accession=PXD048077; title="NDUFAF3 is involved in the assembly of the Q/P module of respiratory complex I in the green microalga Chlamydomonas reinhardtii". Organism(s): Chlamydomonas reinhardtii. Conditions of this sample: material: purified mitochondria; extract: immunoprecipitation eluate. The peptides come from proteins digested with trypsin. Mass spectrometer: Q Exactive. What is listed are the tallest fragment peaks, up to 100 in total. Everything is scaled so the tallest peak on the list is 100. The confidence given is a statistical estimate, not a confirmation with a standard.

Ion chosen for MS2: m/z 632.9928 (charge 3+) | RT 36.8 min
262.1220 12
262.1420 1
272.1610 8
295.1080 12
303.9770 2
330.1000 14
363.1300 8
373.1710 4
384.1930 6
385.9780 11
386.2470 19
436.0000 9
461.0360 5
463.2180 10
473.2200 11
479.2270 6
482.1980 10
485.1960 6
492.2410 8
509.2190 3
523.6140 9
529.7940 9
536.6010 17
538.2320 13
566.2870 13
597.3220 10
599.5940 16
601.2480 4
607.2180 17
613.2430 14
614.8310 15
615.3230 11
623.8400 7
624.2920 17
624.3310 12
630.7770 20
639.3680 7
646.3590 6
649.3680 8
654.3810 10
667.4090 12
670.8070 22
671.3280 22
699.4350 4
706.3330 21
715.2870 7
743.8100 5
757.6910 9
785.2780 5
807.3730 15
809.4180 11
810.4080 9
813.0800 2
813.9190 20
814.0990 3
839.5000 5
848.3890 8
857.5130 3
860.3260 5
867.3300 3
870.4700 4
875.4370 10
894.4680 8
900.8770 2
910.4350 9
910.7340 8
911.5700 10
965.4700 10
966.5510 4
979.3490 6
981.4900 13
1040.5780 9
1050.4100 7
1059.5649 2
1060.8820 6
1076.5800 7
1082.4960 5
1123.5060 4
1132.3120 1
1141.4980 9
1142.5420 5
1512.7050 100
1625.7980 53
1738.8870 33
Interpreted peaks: 646.36 is y5; 809.42 is y6; 981.49 is y8; 670.81 is y11 2+; 706.33 is y12 2+; 1512.71 is y13; 1625.80 is y14; 1738.89 is y15; 272.16 is b3; 1123.51 is y9-H2O
Best hit: SAILTAAQC(cam)ATYDEVKR 99%
Calculated monoisotopic mass: 1895.9411 Da
Precursor mass error: +8.1 ppm
Cleavages seen: 8 of 16
Protein match: Mitochondrial substrate carrier protein (CHLRE_15g641200v5, A8JHJ5)
Protein positions: 199-215
Observed mass: 1895.957 Da
Stretches of unproven order: S1-A2, A7-C9, A10-T11, D13-R17